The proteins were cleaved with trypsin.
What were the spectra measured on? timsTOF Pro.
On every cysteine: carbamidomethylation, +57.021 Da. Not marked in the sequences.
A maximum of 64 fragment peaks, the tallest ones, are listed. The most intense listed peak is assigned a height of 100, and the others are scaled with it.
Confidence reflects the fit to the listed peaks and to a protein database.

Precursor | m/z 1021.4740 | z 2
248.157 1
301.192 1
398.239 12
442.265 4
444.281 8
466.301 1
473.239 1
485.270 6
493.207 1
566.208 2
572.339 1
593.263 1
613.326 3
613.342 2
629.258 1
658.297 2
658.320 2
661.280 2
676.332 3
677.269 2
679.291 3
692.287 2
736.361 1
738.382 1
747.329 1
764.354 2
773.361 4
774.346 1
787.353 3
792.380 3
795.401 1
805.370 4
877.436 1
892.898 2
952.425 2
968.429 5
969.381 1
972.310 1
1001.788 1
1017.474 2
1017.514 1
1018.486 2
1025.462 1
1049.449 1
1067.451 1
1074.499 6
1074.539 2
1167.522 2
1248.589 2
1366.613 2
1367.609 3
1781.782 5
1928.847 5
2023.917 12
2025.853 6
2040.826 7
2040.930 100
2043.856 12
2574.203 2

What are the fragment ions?
301.192 [y3]; 398.239 [y4]; 485.270 [y5]; 613.326 [y7]; 773.361 [y8]; 1017.474 [y10]; 1074.499 [y11]; 1366.613 [y13]; 1781.782 [y17]; 1928.847 [y18]; 676.332 [b6]; 805.370 [b7]; 968.429 [b8]; 1025.462 [b9]; 473.239 [b4-18]; 658.320 [b6-18]; 787.353 [b7-18]; 1018.486 [y10 iso1]; 1367.609 [y13 iso1]

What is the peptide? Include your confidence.
IFTEGQEYGPFCGASPPGK, probability 99%

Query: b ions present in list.
b6, b7, b8 and b9.